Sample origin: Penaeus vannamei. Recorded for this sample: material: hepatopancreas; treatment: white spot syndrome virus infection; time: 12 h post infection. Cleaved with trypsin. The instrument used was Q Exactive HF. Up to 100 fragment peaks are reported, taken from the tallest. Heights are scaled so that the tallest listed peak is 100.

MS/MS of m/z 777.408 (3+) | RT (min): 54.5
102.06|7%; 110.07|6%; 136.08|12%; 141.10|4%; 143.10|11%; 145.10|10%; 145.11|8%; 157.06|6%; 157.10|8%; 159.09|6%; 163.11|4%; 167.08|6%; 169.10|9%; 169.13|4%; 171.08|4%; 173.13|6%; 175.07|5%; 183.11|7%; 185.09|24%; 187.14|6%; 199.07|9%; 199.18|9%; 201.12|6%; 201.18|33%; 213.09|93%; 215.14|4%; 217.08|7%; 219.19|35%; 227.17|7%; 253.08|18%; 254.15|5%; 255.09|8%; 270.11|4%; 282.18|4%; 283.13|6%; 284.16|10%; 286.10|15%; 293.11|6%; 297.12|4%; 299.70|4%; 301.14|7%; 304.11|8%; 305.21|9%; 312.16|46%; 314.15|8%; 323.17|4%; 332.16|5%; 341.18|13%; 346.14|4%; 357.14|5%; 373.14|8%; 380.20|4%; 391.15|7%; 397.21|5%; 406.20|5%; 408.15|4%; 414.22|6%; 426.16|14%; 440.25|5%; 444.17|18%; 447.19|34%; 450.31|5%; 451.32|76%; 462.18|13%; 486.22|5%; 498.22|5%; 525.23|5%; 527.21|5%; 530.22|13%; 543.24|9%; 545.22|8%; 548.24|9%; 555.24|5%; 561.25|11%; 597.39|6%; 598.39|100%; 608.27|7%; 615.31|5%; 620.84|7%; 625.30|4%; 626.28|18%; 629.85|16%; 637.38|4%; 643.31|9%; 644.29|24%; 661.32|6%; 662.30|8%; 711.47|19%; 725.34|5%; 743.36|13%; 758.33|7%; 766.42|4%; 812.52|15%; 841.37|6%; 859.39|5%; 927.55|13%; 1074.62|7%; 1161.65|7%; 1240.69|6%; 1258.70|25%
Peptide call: SSESAVTVPDVPSFDTLFK[+304.2054], probability 99%
PTMs: an iTRAQ 8-plex tag on K19
Bond coverage: 14 of 18
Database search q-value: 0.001
Measured neutral mass: 2329.202 Da
Stretches of unproven order: V8-V11
Fragment matches: 451.32 -> y1, 598.39 -> y2, 299.70 -> y2^2, 711.47 -> y3, 812.52 -> y4, 927.55 -> y5, 1074.62 -> y6, 1161.65 -> y7, 1258.70 -> y8, 629.85 -> y8^2, 175.07 -> b2, 304.11 -> b3, 391.15 -> b4, 462.18 -> b5, 561.25 -> b6, 662.30 -> b7, 1240.69 -> y8-H2O, 620.84 -> y8-H2O^2, 157.06 -> b2-H2O, 286.10 -> b3-H2O, 373.14 -> b4-H2O, 444.17 -> b5-H2O, 543.24 -> b6-H2O, 644.29 -> b7-H2O, 743.36 -> b8-H2O, 284.16 -> int VPS, 312.16 -> int VPD, 314.15 -> int PSF-H2O, 332.16 -> int PSF, 447.19 -> int PSFD, 548.24 -> int PSFDT, 643.31 -> int PDVPSF, 661.32 -> int PSFDTL, 102.06 -> Imm-E